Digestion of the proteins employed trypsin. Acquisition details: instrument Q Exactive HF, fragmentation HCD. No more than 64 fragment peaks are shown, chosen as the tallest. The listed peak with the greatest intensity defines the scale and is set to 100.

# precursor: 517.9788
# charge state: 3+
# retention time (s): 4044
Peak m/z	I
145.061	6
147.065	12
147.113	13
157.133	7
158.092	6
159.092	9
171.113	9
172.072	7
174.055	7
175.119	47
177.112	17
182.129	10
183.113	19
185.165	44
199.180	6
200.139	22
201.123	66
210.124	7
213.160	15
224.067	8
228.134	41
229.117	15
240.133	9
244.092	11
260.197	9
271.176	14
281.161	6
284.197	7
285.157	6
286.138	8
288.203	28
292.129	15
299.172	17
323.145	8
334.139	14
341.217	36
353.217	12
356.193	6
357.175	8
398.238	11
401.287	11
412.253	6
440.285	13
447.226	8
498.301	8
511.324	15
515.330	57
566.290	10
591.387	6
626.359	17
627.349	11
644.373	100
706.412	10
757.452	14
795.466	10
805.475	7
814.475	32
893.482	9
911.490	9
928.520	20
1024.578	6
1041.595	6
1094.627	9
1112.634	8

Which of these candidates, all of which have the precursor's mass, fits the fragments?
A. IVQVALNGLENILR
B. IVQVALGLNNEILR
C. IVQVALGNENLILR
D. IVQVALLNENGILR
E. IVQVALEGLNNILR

Choice A (IVQVALNGLENILR).

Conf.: very strong
Assignments: 644.373 is y5, 515.330 is y4, 175.119 is y1, 185.165 is a2, 228.134 is VQ internal, 341.217 is b3, 814.475 is y7, 288.203 is y2, 200.139 is VQ-CO internal, 928.520 is y8, 299.172 is QVA internal, 626.359 is y5-H2O, 213.160 is b2, 511.324 is b5, 271.176 is y2-NH3, 757.452 is y6, 440.285 is b4, 398.238 is VQVA internal, 627.349 is y5-NH3, 244.092 is EN internal, 401.287 is y3, 795.466 is b8, 911.490 is y8-NH3, 171.113 is VA internal, 1094.627 is y10-H2O, 357.175 is LEN internal, 1112.634 is y10, 498.301 is y4-NH3, 172.072 is NG internal, 284.197 is VAL internal, 285.157 is LNG internal, 158.092 is y1-NH3, 356.193 is ALNG internal, 412.253 is QVAL internal, 1024.578 is y9-NH3, 1041.595 is y9